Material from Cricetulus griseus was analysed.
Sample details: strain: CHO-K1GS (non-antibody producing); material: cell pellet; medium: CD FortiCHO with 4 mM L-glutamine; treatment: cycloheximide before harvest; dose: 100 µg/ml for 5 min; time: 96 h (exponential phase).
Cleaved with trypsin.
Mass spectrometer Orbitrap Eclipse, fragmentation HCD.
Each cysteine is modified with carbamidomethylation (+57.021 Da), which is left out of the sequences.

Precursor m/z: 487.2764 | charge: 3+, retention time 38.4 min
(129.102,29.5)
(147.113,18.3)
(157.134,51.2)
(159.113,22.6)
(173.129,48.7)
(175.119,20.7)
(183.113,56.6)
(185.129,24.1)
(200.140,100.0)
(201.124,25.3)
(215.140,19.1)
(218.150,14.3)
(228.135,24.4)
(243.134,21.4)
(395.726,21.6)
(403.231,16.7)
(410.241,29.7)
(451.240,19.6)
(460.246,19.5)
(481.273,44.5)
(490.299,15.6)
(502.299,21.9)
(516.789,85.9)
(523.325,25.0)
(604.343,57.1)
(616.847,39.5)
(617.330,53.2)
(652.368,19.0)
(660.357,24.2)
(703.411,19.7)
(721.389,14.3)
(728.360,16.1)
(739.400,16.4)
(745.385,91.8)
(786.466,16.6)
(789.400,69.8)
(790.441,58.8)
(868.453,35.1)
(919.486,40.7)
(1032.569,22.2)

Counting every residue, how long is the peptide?
A total of 13 residues.

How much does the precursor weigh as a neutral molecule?
That works out to 1458.807 Da: (m/z − 1.00728) × 3.

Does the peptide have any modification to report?
No, nothing to report.

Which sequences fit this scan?
QVSILESVNTNKK (99%)

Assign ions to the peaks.
y1: 147.113
y4: 490.299
y5: 604.343
y6: 703.411
y7: 790.441
y7^2: 395.726
y8: 919.486
y8^2: 460.246
y9: 1032.569
y9^2: 516.789
y11^2: 616.847
b2: 228.135
y1-H2O: 129.102
y8-H2O^2: 451.240
b4-H2O: 410.241
b5-H2O: 523.325
b6-H2O: 652.368
b7-H2O: 739.400
a2: 200.140
precursor-H2O^3: 481.273
int. SI-CO: 173.129
int. SI-H2O: 183.113
int. SI: 201.124
int. LE-CO: 215.140
int. LE: 243.134